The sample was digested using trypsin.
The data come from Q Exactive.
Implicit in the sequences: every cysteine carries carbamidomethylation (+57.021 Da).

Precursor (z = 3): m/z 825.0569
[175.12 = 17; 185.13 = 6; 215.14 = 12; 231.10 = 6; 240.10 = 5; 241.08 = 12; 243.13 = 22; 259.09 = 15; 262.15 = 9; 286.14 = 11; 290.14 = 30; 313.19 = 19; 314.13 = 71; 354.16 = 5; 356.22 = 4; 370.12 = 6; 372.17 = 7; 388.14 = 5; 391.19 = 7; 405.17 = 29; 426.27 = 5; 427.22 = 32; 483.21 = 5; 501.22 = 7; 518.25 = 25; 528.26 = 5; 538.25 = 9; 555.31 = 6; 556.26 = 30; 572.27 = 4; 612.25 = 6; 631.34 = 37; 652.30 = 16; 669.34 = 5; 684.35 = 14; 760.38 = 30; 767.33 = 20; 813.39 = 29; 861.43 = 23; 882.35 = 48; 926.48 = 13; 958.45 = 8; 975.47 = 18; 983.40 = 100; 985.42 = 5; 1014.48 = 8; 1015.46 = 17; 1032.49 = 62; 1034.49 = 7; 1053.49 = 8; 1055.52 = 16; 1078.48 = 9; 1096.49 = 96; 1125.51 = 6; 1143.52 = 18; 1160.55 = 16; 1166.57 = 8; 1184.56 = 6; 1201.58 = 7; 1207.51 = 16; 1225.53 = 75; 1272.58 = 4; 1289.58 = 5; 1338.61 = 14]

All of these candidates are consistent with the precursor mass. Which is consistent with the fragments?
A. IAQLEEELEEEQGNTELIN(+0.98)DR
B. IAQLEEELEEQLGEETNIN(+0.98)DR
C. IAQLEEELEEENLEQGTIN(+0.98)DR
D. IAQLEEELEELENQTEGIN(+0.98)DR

It is A, IAQLEEELEEEQGNTELIN(+0.98)DR. Compare the matched b and y ions: 20 for A, 14 for B, 15 for C and 14 for D.

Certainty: almost certain
Annotation: y9+ at 1032.49, y5+ at 631.34, y6+ at 760.38, y2+ at 290.14, y3+ at 405.17, b7+ at 813.39, y4+ at 518.25, y7+ at 861.43, b3+ at 313.19, y8+ at 975.47, y10-NH3+ at 1143.52, y1+ at 175.12, y9-NH3+ at 1015.46, b9+ at 1055.52, y10+ at 1160.55, b6+ at 684.35, b8+ at 926.48, y9-H2O+ at 1014.48, y8-NH3+ at 958.45, int(LEEE) at 501.22, int(LEE) at 372.17, int(EEE-H2O) at 370.12, b10+ at 1184.56, b5+ at 555.31, b2+ at 185.13, int(EEE) at 388.14, y11+ at 1289.58, int(LEE-H2O) at 354.16, b4+ at 426.27, int(ELI) at 356.22, y11-NH3+ at 1272.58, y10-NH3++ at 572.27